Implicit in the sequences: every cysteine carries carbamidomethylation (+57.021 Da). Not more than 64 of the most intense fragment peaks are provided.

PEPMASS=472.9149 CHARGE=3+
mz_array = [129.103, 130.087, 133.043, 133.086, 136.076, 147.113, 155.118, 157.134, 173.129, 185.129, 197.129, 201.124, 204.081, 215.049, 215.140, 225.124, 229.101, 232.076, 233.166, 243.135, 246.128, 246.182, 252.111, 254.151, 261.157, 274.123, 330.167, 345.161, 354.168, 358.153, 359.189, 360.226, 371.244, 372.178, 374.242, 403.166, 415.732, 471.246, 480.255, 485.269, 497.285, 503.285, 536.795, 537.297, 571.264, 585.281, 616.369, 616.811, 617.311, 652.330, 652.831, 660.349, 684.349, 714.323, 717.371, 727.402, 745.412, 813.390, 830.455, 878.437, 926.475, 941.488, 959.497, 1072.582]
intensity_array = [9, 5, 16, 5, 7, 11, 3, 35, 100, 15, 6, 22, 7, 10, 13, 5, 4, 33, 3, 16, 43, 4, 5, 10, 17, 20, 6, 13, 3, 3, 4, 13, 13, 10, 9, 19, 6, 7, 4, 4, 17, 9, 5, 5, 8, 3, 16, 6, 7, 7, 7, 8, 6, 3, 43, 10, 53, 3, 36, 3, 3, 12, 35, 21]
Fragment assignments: y1 (147.113), y2 (246.182), y3 (360.226), y4 (497.285), y5 (660.349), y6 (717.371), y6++ (359.189), y7 (830.455), y7++ (415.732), y8 (959.497), y8++ (480.255), y9 (1072.582), y9++ (536.795), y10++ (616.811), y11++ (652.330), b2 (185.129), b3 (345.161), y1-H2O (129.103), y1-NH3 (130.087), y8-H2O (941.488), y8-H2O++ (471.246), a2 (157.134), int. GYH (358.153), int. CLE (403.166), imm. C(cam) (133.043), imm. Y (136.076), y9++ M+1 (537.297), y10++ M+1 (617.311), y11++ M+1 (652.831)
Possible identities: {"IACLELGYHNVK": "near certain, 99%"}
PTMs: only the fixed ones | Formula: C63H101N17O18S | Bonds covered: 11 of 11 | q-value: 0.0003 | Protein's organism: Plasmodium berghei | Order taken from the database: none

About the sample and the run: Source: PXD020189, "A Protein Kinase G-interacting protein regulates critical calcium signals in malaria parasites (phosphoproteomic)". The sample originates from Plasmodium berghei ANKA. Sample details: strain: ANKA. Digestion was done with trypsin. Instrument: Orbitrap Fusion Lumos.